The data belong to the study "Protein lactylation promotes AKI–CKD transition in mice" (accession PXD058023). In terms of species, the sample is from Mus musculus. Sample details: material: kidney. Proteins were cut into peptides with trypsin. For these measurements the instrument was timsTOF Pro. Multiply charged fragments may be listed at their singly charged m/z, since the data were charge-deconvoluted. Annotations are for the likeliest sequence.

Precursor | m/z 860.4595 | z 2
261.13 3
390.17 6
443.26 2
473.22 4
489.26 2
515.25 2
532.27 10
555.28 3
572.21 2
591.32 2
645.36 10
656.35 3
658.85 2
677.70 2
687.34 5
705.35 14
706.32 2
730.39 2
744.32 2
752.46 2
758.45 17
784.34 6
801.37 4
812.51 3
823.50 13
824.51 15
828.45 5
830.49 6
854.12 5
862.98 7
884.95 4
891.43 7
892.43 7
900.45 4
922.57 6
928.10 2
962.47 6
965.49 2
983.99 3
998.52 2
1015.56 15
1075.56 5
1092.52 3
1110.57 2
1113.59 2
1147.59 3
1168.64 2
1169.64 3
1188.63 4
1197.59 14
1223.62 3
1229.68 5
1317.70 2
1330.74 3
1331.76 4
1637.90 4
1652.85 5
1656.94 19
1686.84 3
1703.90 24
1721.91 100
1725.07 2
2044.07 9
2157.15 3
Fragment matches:
261.13,b_2
390.17,b_3
473.22,b_7-NH3^2
515.25,y_4-NH3
532.27,y_4
645.36,y_5
658.85,b_10^2
687.34,b_5-H2O
705.35,b_5
730.39,y_11^2
758.45,y_6
828.45,precursor-CH4SO^2
891.43,b_6
892.43,b_6+i
962.47,b_7
998.52,y_8-NH3
1015.56,y_8
1075.56,b_8
1188.63,b_9
1229.68,y_9
1330.74,y_10
Top candidate: M(ox)LETK(hib)WALLQEQK (90%)
Calculated monoisotopic mass: 1718.8913 Da | Matched intensity: 30% | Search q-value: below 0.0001 | Observed mass: 1718.904 Da